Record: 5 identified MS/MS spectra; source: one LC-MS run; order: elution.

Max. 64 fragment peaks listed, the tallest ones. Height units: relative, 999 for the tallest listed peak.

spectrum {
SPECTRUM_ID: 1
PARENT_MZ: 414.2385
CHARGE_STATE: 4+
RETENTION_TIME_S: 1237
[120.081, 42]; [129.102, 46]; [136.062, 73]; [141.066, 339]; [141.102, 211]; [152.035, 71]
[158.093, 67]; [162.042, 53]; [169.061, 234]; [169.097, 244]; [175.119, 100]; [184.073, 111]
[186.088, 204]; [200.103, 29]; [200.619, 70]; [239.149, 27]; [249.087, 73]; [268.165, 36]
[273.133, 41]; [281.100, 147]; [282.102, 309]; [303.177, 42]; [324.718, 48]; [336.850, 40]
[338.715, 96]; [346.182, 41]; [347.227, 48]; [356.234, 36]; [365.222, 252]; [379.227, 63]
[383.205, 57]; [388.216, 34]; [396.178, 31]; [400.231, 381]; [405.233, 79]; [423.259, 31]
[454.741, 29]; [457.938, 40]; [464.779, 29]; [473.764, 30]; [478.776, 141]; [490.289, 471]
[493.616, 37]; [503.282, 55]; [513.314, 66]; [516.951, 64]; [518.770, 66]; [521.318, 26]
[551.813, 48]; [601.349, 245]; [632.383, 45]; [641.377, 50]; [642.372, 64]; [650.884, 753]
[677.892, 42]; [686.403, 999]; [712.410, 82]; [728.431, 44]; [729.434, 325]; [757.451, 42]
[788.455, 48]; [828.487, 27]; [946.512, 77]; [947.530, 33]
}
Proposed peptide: ANPAVVRPHAQIPQR (99%)
Mods: none; Formula: C72H120N26O19; Observed mass: 1652.925 Da
Fragment assignments: 175.119 (y1), 303.177 (y2), 400.231 (y3), 200.619 (y3(2+)), 513.314 (y4), 641.377 (y5), 712.410 (y6), 473.764 (y8(2+)), 551.813 (y9(2+)), 601.349 (y10(2+)), 650.884 (y11(2+)), 686.403 (y12(2+)), 457.938 (y12(3+)), 490.289 (y13(3+)), 186.088 (b2), 383.205 (y3-NH3), 642.372 (y11-NH3(2+)), 677.892 (y12-NH3(2+)), 169.061 (b2-NH3), 158.093 (a2), 141.102 (internal-PA-CO), 169.097 (internal-PA), 200.103 (internal-AQ), 268.165 (internal-PAV)

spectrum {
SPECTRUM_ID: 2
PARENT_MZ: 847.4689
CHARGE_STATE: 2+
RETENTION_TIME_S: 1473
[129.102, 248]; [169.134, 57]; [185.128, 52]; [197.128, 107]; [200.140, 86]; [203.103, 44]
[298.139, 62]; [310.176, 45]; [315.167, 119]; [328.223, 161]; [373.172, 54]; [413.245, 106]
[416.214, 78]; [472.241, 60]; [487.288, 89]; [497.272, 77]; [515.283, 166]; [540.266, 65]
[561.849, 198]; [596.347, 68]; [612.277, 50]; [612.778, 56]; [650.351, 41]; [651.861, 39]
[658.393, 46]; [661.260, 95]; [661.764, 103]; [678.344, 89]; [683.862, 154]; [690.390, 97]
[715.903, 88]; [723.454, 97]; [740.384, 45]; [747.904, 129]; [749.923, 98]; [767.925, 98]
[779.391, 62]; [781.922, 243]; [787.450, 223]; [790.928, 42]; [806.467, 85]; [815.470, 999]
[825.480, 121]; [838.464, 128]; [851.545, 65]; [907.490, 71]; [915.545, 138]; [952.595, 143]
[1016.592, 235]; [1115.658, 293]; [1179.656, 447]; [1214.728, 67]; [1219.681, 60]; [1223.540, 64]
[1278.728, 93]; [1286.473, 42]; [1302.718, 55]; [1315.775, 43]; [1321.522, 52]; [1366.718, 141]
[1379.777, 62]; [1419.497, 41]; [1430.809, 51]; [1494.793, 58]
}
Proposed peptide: AKDTVYTKGRVM(ox)PVL (99%)
Mods: oxidation on M12; Formula: C75H128N20O22S; Observed mass: 1692.923 Da
Fragment assignments: 328.223 (y3), 787.450 (y7), 915.545 (y8), 1016.592 (y9), 1179.656 (y10), 1278.728 (y11), 1379.777 (y12), 690.390 (y12(2+)), 1494.793 (y13), 747.904 (y13(2+)), 200.140 (b2), 315.167 (b3), 416.214 (b4), 515.283 (b5), 678.344 (b6), 779.391 (b7), 907.490 (b8), 1219.681 (b11), 1366.718 (b12), 683.862 (b12(2+)), 781.922 (b14(2+)), 723.454 (y7-CH4SO), 851.545 (y8-CH4SO), 952.595 (y9-CH4SO), 1115.658 (y10-CH4SO), 1214.728 (y11-CH4SO), 1315.775 (y12-CH4SO), 658.393 (y12-CH4SO(2+)), 1430.809 (y13-CH4SO), 715.903 (y13-CH4SO(2+)), 298.139 (b3-NH3), 497.272 (b5-H2O), 1302.718 (b12-CH4SO), 487.288 (a5), 650.351 (a6), 815.470 (parent-CH4SO(2+)), 838.464 (parent-H2O(2+)), 169.134 (internal-PV-CO), 197.128 (internal-PV)

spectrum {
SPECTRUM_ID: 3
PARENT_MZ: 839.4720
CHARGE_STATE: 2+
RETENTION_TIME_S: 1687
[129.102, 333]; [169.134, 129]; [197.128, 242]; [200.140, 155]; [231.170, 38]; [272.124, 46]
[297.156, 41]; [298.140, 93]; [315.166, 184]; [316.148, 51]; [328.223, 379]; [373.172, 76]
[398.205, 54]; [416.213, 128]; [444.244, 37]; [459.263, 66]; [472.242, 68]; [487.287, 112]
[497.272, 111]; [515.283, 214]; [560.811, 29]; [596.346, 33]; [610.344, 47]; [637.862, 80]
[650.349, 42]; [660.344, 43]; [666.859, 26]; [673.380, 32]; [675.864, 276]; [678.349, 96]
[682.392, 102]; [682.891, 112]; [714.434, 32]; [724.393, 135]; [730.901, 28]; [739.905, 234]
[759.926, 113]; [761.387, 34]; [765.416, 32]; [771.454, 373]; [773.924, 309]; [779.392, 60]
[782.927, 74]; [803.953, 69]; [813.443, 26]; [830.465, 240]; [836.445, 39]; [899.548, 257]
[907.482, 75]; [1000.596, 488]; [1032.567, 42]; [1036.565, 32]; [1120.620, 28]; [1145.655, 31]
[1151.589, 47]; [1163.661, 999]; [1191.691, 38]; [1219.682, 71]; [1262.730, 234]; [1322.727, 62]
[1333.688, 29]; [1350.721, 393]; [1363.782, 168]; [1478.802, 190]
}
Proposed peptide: AKDTVYTKGRVMPVL (99%)
Mods: none; Formula: C75H128N20O21S; Observed mass: 1676.929 Da
Fragment assignments: 231.170 (y2), 328.223 (y3), 459.263 (y4), 714.434 (y6), 771.454 (y7), 899.548 (y8), 1000.596 (y9), 1163.661 (y10), 1262.730 (y11), 1363.782 (y12), 682.392 (y12(2+)), 1478.802 (y13), 739.905 (y13(2+)), 803.953 (y14(2+)), 200.140 (b2), 315.166 (b3), 416.213 (b4), 515.283 (b5), 678.349 (b6), 779.392 (b7), 907.482 (b8), 1120.620 (b10), 560.811 (b10(2+)), 1219.682 (b11), 610.344 (b11(2+)), 1350.721 (b12), 675.864 (b12(2+)), 724.393 (b13(2+)), 773.924 (b14(2+)), 1145.655 (y10-H2O), 730.901 (y13-H2O(2+)), 297.156 (b3-H2O), 298.140 (b3-NH3), 398.205 (b4-H2O), 497.272 (b5-H2O), 761.387 (b7-H2O), 1333.688 (b12-NH3), 666.859 (b12-H2O(2+)), 765.416 (b14-NH3(2+)), 487.287 (a5), 650.349 (a6), 1191.691 (a11), 1322.727 (a12), 830.465 (parent-H2O(2+)), 169.134 (internal-PV-CO), 197.128 (internal-PV), 316.148 (internal-DTV), 444.244 (internal-KDTV), 682.891 (y12(2+)+i)

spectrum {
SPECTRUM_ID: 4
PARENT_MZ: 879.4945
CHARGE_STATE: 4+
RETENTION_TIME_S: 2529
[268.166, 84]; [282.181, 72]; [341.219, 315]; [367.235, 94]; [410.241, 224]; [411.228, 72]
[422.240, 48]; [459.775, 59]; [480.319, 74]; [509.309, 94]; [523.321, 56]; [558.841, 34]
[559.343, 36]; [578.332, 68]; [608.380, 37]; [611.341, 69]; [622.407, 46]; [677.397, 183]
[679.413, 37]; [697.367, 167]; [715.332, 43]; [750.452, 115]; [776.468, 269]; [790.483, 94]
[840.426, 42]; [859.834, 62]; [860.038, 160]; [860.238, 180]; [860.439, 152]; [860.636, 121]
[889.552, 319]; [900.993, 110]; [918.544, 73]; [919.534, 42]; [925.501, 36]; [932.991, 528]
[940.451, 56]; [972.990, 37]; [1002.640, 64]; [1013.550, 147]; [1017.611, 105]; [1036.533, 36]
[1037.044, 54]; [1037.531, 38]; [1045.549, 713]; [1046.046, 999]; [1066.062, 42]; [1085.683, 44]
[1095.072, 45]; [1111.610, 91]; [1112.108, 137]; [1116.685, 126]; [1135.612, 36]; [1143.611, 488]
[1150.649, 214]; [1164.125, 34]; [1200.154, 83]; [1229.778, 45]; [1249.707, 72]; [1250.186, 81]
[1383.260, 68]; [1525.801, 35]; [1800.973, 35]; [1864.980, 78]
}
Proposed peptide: NILPLAQPAVVLPVPQPEIM(ox)EVPKAKDTVYTK (90%)
Mods: oxidation on M20; Formula: C162H268N38O46S; Observed mass: 3513.949 Da
Fragment assignments: 411.228 (y3), 611.341 (y5), 925.501 (y8), 1150.649 (y10), 1249.707 (y11), 1525.801 (y13), 1864.980 (y16), 932.991 (y16(2+)), 1045.549 (y18(2+)), 697.367 (y18(3+)), 1095.072 (y19(2+)), 1143.611 (y20(2+)), 1200.154 (y21(2+)), 1383.260 (y25(2+)), 341.219 (b3), 750.452 (b7), 918.544 (b9), 1017.611 (b10), 1116.685 (b11), 1800.973 (y16-CH4SO), 900.993 (y16-CH4SO(2+)), 1013.550 (y18-CH4SO(2+)), 1036.533 (y18-H2O(2+)), 1037.044 (y18-NH3(2+)), 1111.610 (y20-CH4SO(2+)), 268.166 (internal-PAV), 282.181 (internal-PLA), 367.235 (internal-PAVV), 410.241 (internal-PLAQ), 422.240 (internal-PVPQ), 480.319 (internal-PAVVL), 578.332 (internal-PLAQPA), 715.332 (internal-PEIM(ox)EV), 1046.046 (y18(2+)+i), 1112.108 (y20-CH4SO(2+)+i)

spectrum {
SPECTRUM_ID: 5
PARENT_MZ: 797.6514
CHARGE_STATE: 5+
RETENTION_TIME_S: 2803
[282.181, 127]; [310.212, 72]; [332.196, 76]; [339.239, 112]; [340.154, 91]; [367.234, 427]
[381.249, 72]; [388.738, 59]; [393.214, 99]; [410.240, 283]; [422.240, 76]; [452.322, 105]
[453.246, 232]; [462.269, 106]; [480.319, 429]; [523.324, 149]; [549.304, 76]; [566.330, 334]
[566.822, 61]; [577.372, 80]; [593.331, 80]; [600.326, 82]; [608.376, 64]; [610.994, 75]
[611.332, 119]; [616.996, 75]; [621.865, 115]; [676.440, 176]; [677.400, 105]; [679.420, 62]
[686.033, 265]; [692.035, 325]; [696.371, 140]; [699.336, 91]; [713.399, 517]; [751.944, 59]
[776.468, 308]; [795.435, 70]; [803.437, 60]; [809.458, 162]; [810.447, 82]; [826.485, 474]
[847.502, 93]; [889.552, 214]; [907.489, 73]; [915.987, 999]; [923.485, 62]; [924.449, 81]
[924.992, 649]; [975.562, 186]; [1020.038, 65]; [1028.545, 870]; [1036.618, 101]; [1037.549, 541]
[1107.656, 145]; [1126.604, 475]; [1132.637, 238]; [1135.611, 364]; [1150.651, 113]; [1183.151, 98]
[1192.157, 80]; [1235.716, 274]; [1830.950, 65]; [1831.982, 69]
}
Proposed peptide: FLPQNILPLAQPAVVLPVPQPEIMEVPKAKDTVYTK (90%)
Mods: none; Formula: C187H303N43O50S; Observed mass: 3983.221 Da
Fragment assignments: 1150.651 (y10), 924.992 (y16(2+)), 616.996 (y16(3+)), 1037.549 (y18(2+)), 692.035 (y18(3+)), 1135.611 (y20(2+)), 1192.157 (y21(2+)), 713.399 (b6), 826.485 (b7), 1036.618 (b9), 1107.656 (b10), 1235.716 (b11), 393.214 (y3-H2O), 593.331 (y5-H2O), 907.489 (y8-H2O), 1132.637 (y10-H2O), 566.822 (y10-H2O(2+)), 803.437 (y14-NH3(2+)), 1830.950 (y16-H2O), 915.987 (y16-H2O(2+)), 1028.545 (y18-H2O(2+)), 1126.604 (y20-H2O(2+)), 1183.151 (y21-H2O(2+)), 696.371 (b6-NH3), 809.458 (b7-NH3), 282.181 (internal-PLA), 310.212 (internal-VLP), 367.234 (internal-PAVV), 410.240 (internal-PLAQ), 422.240 (internal-PVPQ), 453.246 (internal-LPQN), 480.319 (internal-PAVVL), 566.330 (internal-PQNIL), 577.372 (internal-PAVVLP), 699.336 (internal-PEIMEV)

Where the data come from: The specimen is from Homo sapiens. Recorded for this sample: material: breast milk. Fragmented using HCD.